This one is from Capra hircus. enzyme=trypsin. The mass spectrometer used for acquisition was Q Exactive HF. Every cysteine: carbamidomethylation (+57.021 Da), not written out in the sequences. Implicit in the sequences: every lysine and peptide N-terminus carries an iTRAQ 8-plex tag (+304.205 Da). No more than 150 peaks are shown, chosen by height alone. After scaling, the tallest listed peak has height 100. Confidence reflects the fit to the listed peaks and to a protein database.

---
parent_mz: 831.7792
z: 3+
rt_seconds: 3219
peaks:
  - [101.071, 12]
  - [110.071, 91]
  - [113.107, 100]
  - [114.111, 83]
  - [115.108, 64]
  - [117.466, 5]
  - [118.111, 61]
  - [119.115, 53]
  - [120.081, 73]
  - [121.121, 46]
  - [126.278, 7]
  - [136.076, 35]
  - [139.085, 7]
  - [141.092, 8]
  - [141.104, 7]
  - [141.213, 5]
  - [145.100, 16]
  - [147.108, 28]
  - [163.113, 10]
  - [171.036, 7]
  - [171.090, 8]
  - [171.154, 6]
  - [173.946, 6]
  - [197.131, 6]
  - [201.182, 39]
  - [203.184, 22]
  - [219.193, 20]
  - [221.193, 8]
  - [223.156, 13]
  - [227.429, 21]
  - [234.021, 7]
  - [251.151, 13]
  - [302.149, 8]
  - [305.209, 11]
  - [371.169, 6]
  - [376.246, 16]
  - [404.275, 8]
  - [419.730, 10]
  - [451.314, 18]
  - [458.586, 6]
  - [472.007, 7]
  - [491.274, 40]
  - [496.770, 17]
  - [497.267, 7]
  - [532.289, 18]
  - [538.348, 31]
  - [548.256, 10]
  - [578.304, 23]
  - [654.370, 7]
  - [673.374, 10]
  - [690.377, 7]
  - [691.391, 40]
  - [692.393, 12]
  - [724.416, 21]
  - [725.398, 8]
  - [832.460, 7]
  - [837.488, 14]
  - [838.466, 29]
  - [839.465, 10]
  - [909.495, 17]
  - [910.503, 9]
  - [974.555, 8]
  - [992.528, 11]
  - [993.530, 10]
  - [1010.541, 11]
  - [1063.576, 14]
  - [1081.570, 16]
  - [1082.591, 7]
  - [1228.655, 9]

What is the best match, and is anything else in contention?
  AN[Deamidated]SLFATAFYQHLADSK | 99%

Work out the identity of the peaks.
101.07 (Imm-Q) | 110.07 (Imm-H) | 113.11 (reporter) | 114.11 (reporter) | 115.11 (reporter) | 118.11 (reporter) | 119.12 (reporter) | 121.12 (reporter) | 136.08 (Imm-Y) | 223.16 (int(HL-CO)) | 251.15 (int(HL)) | 305.21 (intact tag) | 376.25 (b1+) | 451.31 (y1+) | 491.27 (b2+) | 538.35 (y2+) | 578.30 (b3+) | 673.37 (b4-H2O+) | 691.39 (b4+) | 692.39 (b4+ iso1) | 724.42 (y4+) | 837.49 (y5+) | 838.47 (b5+) | 839.47 (b5+ iso1) | 909.50 (b6+) | 910.50 (b6+ iso1) | 974.56 (y6+) | 992.53 (b7-H2O+) | 993.53 (b7-H2O+ iso1) | 1010.54 (b7+) | 1063.58 (b8-H2O+) | 1081.57 (b8+) | 1228.66 (b9+)

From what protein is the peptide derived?
Antithrombin-III (SERPINC1, A0A452E4U5), residues 87 to 103.

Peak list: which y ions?
y1, y2, y4, y5 and y6.

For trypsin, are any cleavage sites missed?
No missed cleavages.